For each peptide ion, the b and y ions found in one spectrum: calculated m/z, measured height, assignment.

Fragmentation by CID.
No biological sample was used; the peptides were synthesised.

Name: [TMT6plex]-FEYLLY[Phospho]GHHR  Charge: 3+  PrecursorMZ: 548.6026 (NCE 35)
175.119 [190] y1,
225.122 [80] y3^2+,
253.633 [100] y4^2+,
312.178 [360] y2,
375.148 [320] y5^2+,
377.239 [50] b1,
431.690 [579] y6^2+,
449.237 [130] y3,
488.232 [140] y7^2+,
506.281 [939] b2,
569.763 [100] y8^2+,
634.285 [30] y9^2+,
666.815 [350] b8^2+,
669.345 [819] b3,
735.344 [480] b9^2+,
749.288 [839] y5,
782.429 [999] b4,
862.372 [350] y6,
895.513 [400] b5,
975.456 [20] y7,
1138.519 [80] y8,
1195.564 [60] b7,
1332.623 [20] b8

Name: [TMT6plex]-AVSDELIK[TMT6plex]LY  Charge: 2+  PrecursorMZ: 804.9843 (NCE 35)
301.207 [120] b1,
400.276 [110] b2,
487.308 [50] b3,
504.321 [10] y6^2+,
561.834 [30] y7^2+,
602.335 [639] b4,
654.884 [20] y9^2+,
657.905 [999] b8^2+,
714.447 [20] b9^2+,
731.377 [190] b5,
765.507 [130] y4,
844.461 [90] b6,
878.591 [140] y5,
1007.634 [350] y6,
1122.661 [50] y7,
1209.693 [180] y8,
1308.761 [90] y9

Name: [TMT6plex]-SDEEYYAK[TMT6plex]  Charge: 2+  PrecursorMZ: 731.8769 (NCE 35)
317.202 [110] b1,
376.276 [390] y1,
432.229 [999] b2,
447.313 [410] y2,
561.272 [390] b3,
610.376 [410] y3,
690.314 [579] b4,
773.440 [579] y4,
853.378 [370] b5,
902.482 [400] y5,
1016.441 [350] b6,
1031.525 [849] y6,
1087.478 [340] b7,
1146.552 [170] y7

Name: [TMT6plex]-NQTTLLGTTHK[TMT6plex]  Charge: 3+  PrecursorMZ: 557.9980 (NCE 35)
257.171 [353] y2^2+,
307.695 [188] y3^2+,
344.213 [47] b1,
358.219 [94] y4^2+,
376.276 [764] y1,
386.729 [247] y5^2+,
443.271 [212] y6^2+,
472.272 [165] b2,
499.813 [165] y7^2+,
513.335 [999] y2,
550.337 [129] y8^2+,
573.319 [71] b3,
614.382 [306] y3,
648.859 [200] b10^2+,
664.890 [59] y10^2+,
674.367 [259] b4,
715.430 [165] y4,
772.451 [411] y5,
787.451 [635] b5,
885.536 [71] y6,
900.535 [259] b6,
957.557 [188] b7,
1058.604 [59] b8,
1159.652 [59] b9

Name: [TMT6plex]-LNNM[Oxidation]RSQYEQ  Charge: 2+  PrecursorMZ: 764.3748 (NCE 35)
276.119 [15] y2,
343.254 [118] b1,
437.742 [29] b5^2+,
439.182 [29] y3,
457.297 [73] b2,
481.258 [29] b6^2+,
536.230 [59] y8^2+,
545.287 [132] b7^2+,
567.241 [15] y4,
571.340 [73] b3,
593.251 [44] y9^2+,
626.819 [220] b8^2+,
654.273 [44] y5,
691.340 [999] b9^2+,
718.376 [88] b4,
810.374 [44] y6,
874.477 [29] b5,
957.409 [29] y7,
1071.452 [44] y8,
1089.567 [29] b7,
1185.495 [147] y9,
1252.631 [29] b8,
1381.673 [59] b9

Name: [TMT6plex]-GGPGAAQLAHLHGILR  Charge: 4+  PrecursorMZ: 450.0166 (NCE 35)
175.119 [10] y1,
201.147 [10] y3^2+,
288.203 [20] y2,
298.187 [20] y5^2+,
306.187 [10] y8^3+,
344.213 [252] b2,
354.729 [61] y6^2+,
386.568 [101] y10^3+,
401.287 [10] y3,
410.247 [555] y11^3+,
423.259 [303] y7^2+,
433.926 [161] y12^3+,
441.266 [212] b3,
458.309 [484] y4,
466.260 [20] b13^3+,
498.287 [515] b4,
503.954 [10] b14^3+,
504.292 [20] y15^3+,
515.319 [706] y9^2+,
541.649 [20] b15^3+,
545.304 [40] b10^2+,
569.324 [999] b5,
579.349 [878] y10^2+,
595.367 [111] y5,
601.846 [61] b11^2+,
614.867 [575] y11^2+,
640.362 [182] b6,
650.386 [81] y12^2+,
670.375 [40] b12^2+,
678.897 [81] y13^2+,
708.452 [91] y6,
768.420 [121] b7,
845.510 [10] y7

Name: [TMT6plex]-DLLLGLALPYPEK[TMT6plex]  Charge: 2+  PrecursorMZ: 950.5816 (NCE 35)
345.197 [40] b1,
376.276 [60] y1,
458.281 [70] b2,
571.365 [150] b3,
602.371 [300] y3,
684.449 [180] b4,
741.471 [150] b5,
765.434 [40] y4,
854.555 [280] b6,
862.487 [999] y5,
925.592 [519] b7,
975.571 [250] y6,
1038.676 [679] b8,
1046.608 [230] y7,
1135.729 [10] b9,
1159.692 [50] y8,
1216.714 [190] y9,
1298.792 [70] b10,
1329.798 [80] y10,
1442.882 [30] y11,
1524.887 [20] b12,
1555.966 [20] y12

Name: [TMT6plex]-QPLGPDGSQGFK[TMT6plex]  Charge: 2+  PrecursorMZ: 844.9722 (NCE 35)
358.229 [480] b1,
376.276 [310] y1,
426.742 [90] y6^2+,
455.282 [40] b2,
523.344 [170] y2,
532.782 [350] y8^2+,
561.293 [100] y9^2+,
568.366 [210] b3,
580.366 [140] y3,
617.835 [20] y10^2+,
625.387 [430] b4,
666.361 [500] y11^2+,
708.424 [90] y4,
722.440 [130] b5,
795.456 [110] y5,
837.467 [559] b6,
852.478 [639] y6,
894.488 [10] b7,
967.505 [330] y7,
981.520 [30] b8,
1064.557 [300] y8,
1109.579 [60] b9,
1121.579 [250] y9,
1166.600 [40] b10,
1234.663 [40] y10,
1313.669 [150] b11,
1331.716 [999] y11

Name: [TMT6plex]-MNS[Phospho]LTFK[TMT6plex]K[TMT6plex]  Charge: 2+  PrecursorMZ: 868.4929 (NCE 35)
361.211 [280] b1,
376.276 [849] y1,
475.254 [240] b2,
491.328 [70] y4^2+,
547.871 [90] y5^2+,
631.370 [220] y6^2+,
642.252 [50] b3,
680.859 [759] b7^2+,
688.391 [230] y7^2+,
733.534 [669] y2,
755.336 [390] b4,
856.384 [90] b5,
880.602 [420] y3,
981.650 [340] y4,
1003.452 [60] b6,
1094.734 [999] y5,
1261.732 [60] y6,
1360.710 [270] b7,
1375.775 [70] y7

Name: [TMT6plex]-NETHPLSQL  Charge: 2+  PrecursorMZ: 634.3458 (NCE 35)
260.160 [20] y2,
344.213 [10] b1,
347.193 [70] y3,
356.185 [90] b4^2+,
404.711 [60] b5^2+,
460.277 [30] y4,
461.253 [360] b6^2+,
473.256 [100] b2,
504.769 [220] b7^2+,
557.329 [719] y5,
568.799 [569] b8^2+,
574.303 [90] b3,
694.388 [40] y6,
711.362 [999] b4,
795.436 [50] y7,
921.499 [180] b6,
1008.531 [50] b7

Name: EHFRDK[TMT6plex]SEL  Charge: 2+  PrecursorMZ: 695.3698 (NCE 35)
267.109 [20] b2,
521.785 [20] b6^2+,
562.319 [40] y7^2+,
565.301 [40] b7^2+,
570.278 [20] b4,
629.823 [200] b8^2+,
630.849 [999] y8^2+,
685.305 [80] b5,
705.434 [110] y4,
820.461 [30] y5

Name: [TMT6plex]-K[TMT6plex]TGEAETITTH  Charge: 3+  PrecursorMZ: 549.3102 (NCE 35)
156.077 [68] y1,
257.124 [136] y2,
294.218 [23] b1^2+,
344.742 [23] b2^2+,
358.172 [91] y3,
373.252 [23] b3^2+,
386.695 [45] y7^2+,
437.774 [159] b4^2+,
471.256 [159] y4,
473.292 [68] b5^2+,
479.727 [45] y9^2+,
530.251 [114] y10^2+,
537.813 [885] b6^2+,
572.304 [45] y5,
587.428 [68] b1,
588.337 [931] b7^2+,
644.879 [999] b8^2+,
688.476 [45] b2,
695.403 [659] b9^2+,
701.346 [68] y6,
745.497 [386] b3,
745.927 [681] b10^2+,
772.384 [45] y7